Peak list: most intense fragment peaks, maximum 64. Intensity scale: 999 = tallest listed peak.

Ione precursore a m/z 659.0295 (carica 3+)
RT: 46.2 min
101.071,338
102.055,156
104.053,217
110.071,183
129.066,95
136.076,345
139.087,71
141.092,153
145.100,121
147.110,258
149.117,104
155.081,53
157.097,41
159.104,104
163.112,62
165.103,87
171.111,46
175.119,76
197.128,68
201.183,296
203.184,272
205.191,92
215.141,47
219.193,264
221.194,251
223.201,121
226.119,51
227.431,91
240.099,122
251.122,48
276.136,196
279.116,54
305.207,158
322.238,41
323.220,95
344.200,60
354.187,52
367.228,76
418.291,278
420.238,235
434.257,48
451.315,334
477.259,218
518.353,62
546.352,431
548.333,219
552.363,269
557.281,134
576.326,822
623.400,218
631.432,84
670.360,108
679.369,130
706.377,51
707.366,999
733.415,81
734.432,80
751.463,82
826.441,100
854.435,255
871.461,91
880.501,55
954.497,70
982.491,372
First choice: (itraq8)-DGVMFQIEQATK(itraq8)
Certainty: 0.99
Alternative assignments: none found
Formula: C73[13C]14H143N21[15N]2O26S
Calculated monoisotopic mass: 1974.0706 Da
Bonds covered: 11 of 11
Matched peaks:
451.315,y1
552.363,y2
623.400,y3
751.463,y4
880.501,y5
420.238,b1
477.259,b2
576.326,b3
707.366,b4
854.435,b5
982.491,b6
734.432,y4-NH3
367.228,y4-H2O 2+
548.333,a3
679.369,a4
826.441,a5
954.497,a6
157.097,internal GV
251.122,internal MF-CO
279.116,internal MF
101.071,imm Q
102.055,imm E
104.053,imm M

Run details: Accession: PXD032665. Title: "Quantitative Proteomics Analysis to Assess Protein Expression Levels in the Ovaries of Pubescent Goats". The sample analysed here came from Capra hircus. Conditions of this sample: strain: Anhui white goat; material: ovary; itraq mix: prepubertal and pubertal ovaries. Proteolytic enzyme: trypsin. Spectra were acquired on Q Exactive HF.